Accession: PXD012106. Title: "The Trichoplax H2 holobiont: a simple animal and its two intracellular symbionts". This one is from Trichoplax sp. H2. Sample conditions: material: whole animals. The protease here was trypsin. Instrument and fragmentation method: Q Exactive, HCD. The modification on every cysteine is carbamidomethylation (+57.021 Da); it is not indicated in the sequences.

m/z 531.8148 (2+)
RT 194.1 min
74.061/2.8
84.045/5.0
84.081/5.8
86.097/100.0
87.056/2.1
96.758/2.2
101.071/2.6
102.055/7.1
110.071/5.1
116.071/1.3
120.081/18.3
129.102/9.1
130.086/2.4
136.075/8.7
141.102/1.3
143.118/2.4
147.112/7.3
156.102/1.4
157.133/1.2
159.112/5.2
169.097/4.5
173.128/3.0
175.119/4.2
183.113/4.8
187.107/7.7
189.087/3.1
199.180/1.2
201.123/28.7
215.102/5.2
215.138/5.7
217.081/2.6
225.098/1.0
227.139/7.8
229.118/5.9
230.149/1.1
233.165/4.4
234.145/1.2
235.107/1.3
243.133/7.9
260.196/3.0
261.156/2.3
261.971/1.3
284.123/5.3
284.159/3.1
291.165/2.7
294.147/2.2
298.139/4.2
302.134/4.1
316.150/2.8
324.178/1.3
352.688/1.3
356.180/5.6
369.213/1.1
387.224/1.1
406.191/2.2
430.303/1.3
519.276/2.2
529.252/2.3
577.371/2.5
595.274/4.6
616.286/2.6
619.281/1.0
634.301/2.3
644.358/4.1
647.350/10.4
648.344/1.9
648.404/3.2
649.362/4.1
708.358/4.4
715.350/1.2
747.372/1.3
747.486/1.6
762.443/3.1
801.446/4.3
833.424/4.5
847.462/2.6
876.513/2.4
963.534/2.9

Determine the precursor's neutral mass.
1061.615 Da, obtained as 2 × (m/z − 1.00728).

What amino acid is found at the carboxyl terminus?
The residue is lysine (K).

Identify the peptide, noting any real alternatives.
VSEVAFGIIK
Certainty: 99%
Runners-up: nothing close

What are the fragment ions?
147.112 [y1]; 260.196 [y2]; 430.303 [y4]; 577.371 [y5]; 648.404 [y6]; 747.486 [y7]; 876.513 [y8]; 963.534 [y9]; 187.107 [b2]; 316.150 [b3]; 129.102 [y1-H2O]; 130.086 [y1-NH3]; 169.097 [b2-H2O]; 298.139 [b3-H2O]; 159.112 [a2]; 189.087 [internal SE-CO]; 201.123 [internal EV-CO]; 217.081 [internal SE]; 229.118 [internal EV]; 84.045 [imm E-H2O]; 84.081 [imm K-NH3]; 86.097 [imm L/I]; 102.055 [imm E]; 120.081 [imm F]

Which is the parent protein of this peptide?
BTB domain-containing protein (TRIADDRAFT_58027, B3S2H5, Trichoplax adhaerens), residues 220 to 229.

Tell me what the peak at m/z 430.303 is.
The peak at m/z 430.303 is y4: the last 4 residues (GIIK), charge 1+.